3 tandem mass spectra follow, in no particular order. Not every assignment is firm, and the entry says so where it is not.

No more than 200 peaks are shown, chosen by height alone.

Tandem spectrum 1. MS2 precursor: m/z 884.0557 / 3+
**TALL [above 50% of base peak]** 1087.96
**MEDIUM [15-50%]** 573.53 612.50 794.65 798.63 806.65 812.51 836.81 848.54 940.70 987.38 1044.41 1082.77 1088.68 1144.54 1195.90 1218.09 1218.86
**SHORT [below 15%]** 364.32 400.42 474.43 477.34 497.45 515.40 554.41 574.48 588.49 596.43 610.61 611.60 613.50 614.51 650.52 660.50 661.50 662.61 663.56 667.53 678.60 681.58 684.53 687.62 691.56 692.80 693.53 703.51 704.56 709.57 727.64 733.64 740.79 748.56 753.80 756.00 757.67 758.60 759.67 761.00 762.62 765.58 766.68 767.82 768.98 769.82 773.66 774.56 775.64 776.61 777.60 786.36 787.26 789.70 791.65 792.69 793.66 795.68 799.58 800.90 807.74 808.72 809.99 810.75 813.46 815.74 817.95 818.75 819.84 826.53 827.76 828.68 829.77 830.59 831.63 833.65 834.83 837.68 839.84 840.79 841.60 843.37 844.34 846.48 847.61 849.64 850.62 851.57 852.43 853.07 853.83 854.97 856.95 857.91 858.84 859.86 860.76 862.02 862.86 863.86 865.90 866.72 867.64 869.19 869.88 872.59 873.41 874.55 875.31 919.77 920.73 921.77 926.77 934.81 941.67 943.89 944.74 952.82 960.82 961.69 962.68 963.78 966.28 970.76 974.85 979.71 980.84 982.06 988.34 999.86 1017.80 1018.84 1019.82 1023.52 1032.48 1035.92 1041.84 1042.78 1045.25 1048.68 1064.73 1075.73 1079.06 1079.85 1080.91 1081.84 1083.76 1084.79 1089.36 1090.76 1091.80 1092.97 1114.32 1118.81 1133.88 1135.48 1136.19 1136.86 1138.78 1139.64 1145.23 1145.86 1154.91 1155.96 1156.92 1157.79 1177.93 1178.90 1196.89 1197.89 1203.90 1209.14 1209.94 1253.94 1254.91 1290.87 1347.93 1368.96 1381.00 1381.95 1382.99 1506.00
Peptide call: SEFLSNSDVTWHETQWDNPDSR
Match confidence: long shot
Other contenders: nothing close
Annotated peaks: y5 = 588.49, y20+++ = 812.51, y13++ = 836.81, y15++ = 943.89, y16++ = 987.38, y17++ = 1044.41, y18++ = 1087.96, b18++ = 1089.36

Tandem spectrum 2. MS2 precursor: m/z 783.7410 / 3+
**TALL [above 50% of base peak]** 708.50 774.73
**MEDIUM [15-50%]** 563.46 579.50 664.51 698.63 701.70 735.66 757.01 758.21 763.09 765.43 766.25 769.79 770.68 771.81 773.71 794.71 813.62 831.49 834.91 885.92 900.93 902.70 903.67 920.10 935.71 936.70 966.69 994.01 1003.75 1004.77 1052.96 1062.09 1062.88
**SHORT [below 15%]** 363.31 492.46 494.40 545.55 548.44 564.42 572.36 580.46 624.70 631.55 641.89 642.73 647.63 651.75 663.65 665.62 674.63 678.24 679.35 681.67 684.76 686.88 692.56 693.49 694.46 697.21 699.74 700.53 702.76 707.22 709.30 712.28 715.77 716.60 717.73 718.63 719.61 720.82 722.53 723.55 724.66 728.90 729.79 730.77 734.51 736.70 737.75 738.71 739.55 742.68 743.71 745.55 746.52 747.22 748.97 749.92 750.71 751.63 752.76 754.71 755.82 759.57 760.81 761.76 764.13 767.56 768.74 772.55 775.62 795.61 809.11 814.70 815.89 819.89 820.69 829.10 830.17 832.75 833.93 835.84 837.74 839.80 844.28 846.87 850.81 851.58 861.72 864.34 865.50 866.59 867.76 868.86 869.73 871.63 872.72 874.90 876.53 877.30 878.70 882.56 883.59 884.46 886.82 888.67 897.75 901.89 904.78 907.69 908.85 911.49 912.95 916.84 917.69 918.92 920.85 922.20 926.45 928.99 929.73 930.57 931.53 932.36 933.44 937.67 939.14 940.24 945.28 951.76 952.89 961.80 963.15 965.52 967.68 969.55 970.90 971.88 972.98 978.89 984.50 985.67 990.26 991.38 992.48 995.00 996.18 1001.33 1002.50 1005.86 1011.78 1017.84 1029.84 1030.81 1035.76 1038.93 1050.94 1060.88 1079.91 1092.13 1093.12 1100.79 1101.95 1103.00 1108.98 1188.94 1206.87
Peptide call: unassigned

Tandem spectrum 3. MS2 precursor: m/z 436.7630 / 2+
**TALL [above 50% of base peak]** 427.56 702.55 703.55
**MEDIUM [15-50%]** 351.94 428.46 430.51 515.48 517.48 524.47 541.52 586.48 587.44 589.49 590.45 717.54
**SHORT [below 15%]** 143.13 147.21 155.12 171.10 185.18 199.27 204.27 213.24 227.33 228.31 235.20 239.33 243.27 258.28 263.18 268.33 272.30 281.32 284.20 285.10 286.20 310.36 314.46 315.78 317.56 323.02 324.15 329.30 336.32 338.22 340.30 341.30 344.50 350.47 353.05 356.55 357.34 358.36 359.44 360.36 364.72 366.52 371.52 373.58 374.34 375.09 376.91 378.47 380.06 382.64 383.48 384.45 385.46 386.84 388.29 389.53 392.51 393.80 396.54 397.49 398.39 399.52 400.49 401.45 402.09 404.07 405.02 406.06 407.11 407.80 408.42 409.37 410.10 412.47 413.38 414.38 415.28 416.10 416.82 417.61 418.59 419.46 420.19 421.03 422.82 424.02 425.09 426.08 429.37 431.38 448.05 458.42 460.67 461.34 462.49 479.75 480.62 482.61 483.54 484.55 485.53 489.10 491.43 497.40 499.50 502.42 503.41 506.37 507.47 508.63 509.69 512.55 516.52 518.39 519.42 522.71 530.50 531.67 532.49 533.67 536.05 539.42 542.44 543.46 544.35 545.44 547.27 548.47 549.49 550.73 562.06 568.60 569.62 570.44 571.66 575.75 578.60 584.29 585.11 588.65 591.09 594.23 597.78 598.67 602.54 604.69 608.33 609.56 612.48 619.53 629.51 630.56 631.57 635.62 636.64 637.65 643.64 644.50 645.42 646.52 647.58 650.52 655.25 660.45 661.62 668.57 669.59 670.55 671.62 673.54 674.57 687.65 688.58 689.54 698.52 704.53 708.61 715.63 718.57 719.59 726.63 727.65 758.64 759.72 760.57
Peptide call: AVLGASGGIK
Match confidence: toss-up
Other contenders: nothing close
Annotated peaks: b2 = 171.10, b3 = 284.20, b4 = 341.30, y8++ = 351.94, y4-NH3 = 357.34, y4 = 374.34, precursor-H2O++ = 427.56, y5 = 461.34, y5 M+1 = 462.49, y6 = 532.49, y6 M+1 = 533.67, y7 = 589.49, y7 M+1 = 590.45, y8 = 702.55, y8 M+1 = 703.55

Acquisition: Sample organism: Selaginella moellendorffii. Protein cleavage by trypsin. Data acquired on Orbitrap Fusion Lumos. Low-resolution MS/MS; allow 0.5 m/z on fragment masses.